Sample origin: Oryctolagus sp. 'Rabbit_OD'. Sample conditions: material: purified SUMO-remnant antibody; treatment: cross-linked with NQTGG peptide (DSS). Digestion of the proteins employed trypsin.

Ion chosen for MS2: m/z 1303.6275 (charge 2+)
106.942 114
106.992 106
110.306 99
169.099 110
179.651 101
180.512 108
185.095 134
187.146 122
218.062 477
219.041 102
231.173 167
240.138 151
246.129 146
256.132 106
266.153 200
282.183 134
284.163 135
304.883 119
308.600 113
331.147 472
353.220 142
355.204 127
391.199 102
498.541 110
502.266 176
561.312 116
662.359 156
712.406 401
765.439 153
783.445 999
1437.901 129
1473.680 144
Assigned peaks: 169.099 is b2, 185.095 is PS internal, 218.062 is C[Carbamidomethyl]G internal, 231.173 is y2, 256.132 is b3, 266.153 is PSV-H2O internal, 282.183 is PLA internal, 284.163 is PSV internal, 331.147 is LGC[Carbamidomethyl] internal, 355.204 is b4, 391.199 is y3, 502.266 is b5, 561.312 is y5, 662.359 is y6, 712.406 is b7, 765.439 is b8-H2O, 783.445 is b8, 1473.680 is b14
Putative peptide: APSVFPLAPC[Carbamidomethyl]C[Carbamidomethyl]GDTPSSTVTLGC[Carbamidomethyl]LV (very likely, 90%)
Monoisotopic mass: 2605.2226 Da
Share of listed intensity explained: 72%
Cleavages seen: 11 of 24